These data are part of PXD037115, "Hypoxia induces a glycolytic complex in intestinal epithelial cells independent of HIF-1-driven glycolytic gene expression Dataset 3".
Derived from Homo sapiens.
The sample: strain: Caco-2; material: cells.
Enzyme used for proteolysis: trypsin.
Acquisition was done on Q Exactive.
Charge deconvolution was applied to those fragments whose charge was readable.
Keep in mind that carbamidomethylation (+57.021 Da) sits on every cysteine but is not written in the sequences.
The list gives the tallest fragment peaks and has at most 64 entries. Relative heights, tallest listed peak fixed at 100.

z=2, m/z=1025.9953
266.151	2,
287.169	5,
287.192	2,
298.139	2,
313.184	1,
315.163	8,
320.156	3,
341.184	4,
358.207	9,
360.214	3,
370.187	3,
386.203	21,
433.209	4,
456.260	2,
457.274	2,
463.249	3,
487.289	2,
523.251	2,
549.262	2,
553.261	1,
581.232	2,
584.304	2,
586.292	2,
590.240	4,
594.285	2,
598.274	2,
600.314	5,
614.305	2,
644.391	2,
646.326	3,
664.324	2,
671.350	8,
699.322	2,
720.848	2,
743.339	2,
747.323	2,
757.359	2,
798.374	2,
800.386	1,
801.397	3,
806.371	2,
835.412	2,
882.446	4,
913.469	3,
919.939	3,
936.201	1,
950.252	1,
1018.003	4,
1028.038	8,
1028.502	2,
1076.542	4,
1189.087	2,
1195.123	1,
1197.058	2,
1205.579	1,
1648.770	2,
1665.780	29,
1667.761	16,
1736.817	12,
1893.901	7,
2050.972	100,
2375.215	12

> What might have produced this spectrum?
  SAGVAPESFEYIEAHGTGTK (0.99)

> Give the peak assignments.
precursor = 2050.97, y15 = 1665.78, b5 = 386.20, y16 = 1736.82, a5 = 358.21, y7 = 671.35, b4 = 315.16, y6 = 600.31, y3-H2O = 287.17, y10 = 1076.54, y5 = 463.25, y9 = 913.47, y15-NH3 = 1648.77, b7-H2O = 594.29, int. APE = 298.14, b8 = 699.32, y8 = 800.39, int. FEYI = 553.26, y11 = 1205.58

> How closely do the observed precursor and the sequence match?
By calculation the m/z is 1025.9895, which means an error of +5.7 ppm.

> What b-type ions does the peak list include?
b4, b5 and b8.

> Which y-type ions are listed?
y5, y6, y7, y8, y9, y10, y11, y15 and y16.

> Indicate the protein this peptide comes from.
Fatty acid synthase (FASN, P49327), residues 279 to 298.